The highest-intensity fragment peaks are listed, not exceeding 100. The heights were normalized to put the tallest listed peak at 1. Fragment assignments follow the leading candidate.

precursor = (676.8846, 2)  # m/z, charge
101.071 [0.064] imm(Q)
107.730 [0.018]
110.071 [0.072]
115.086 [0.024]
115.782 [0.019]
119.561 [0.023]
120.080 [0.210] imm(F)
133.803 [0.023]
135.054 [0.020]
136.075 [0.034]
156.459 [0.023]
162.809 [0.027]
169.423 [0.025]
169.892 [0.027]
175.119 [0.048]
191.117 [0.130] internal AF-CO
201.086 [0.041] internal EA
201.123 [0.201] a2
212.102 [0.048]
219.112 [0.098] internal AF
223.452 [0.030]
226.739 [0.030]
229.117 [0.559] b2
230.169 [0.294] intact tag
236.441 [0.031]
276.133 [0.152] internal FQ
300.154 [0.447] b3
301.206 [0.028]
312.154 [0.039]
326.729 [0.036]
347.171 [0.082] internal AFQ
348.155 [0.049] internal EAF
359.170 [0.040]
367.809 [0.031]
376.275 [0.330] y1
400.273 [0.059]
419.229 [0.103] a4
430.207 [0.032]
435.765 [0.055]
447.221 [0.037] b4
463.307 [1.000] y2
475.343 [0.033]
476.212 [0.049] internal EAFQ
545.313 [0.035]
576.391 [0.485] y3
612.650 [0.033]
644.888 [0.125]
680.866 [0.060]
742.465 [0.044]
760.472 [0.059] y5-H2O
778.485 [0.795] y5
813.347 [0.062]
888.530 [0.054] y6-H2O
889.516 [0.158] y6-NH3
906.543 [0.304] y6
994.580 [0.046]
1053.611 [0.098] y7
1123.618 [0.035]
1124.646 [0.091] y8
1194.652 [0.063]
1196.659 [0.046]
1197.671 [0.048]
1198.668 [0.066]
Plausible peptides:
* VEAFQTTISK[TMT6plex], probability 99%
Mods: a TMT 6/10/11-plex tag on K10; Molecular formula: C58[13C]4H102N13[15N]O19; Theoretical neutral mass: 1351.7550 Da; Precursor mass error: -0.3 ppm; Matched intensity: 79%; Bonds covered: 7 of 9; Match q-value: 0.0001; Protein match: Proteasome activator complex subunit 2 (PSME2, A0ABI7ZZT3); Residues: 171-180; Protein's organism: Felis catus; Order not fixed by the main ion series: V1-E2

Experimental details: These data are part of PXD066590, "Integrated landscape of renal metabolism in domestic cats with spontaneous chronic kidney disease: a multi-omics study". Sample: Felis catus. Sample conditions: material: kidney cortex. The proteins were cleaved with trypsin. Tandem mass spectra were obtained on Orbitrap Fusion Lumos.